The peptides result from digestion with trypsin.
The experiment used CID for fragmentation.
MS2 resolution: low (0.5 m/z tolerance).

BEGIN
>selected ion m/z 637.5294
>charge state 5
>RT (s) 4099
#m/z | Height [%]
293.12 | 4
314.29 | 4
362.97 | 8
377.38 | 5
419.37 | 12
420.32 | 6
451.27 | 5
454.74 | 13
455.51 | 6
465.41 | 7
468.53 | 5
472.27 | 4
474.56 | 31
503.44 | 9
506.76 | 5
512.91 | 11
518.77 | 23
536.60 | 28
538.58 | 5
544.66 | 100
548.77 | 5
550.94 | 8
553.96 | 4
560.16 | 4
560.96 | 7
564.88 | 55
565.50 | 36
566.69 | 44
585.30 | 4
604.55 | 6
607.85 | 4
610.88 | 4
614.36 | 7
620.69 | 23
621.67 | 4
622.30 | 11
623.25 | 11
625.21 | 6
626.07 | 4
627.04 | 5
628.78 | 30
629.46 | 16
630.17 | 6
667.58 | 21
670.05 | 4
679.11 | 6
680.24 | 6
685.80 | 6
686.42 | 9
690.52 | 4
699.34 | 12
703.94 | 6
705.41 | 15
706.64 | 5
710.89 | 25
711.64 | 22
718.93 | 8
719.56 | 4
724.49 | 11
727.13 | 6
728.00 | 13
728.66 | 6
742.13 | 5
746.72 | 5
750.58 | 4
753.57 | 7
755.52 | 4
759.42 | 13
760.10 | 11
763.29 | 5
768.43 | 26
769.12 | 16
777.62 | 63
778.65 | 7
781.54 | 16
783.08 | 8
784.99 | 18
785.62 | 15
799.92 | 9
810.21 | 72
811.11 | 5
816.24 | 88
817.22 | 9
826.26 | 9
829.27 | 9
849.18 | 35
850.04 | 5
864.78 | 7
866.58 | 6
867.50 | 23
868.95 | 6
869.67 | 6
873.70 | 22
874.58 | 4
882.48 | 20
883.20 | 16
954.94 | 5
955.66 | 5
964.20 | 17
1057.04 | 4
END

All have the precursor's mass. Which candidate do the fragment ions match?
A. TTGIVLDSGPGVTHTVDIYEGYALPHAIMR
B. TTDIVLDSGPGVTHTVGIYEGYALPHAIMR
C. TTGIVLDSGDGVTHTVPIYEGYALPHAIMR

Select C (TTGIVLDSGDGVTHTVPIYEGYALPHAIMR).

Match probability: 0.99
What each peak is: y6 = 724.49 | y8²⁺ +AL = 454.74 | y10²⁺ +GY = 564.88 | y11²⁺ +E = 629.46 | y12²⁺ +Y = 710.89 | y14²⁺ +PI = 816.24 | y22³⁺ = 799.92 | b6 = 585.30 | b15²⁺ = 728.00 | b16²⁺ +V = 777.62 | b18²⁺ +PI = 882.48 | b19²⁺ +Y = 964.20 | b16-H2O²⁺ = 768.43 | b18-H2O²⁺ = 873.70 | y3 or y7²⁺ = 419.37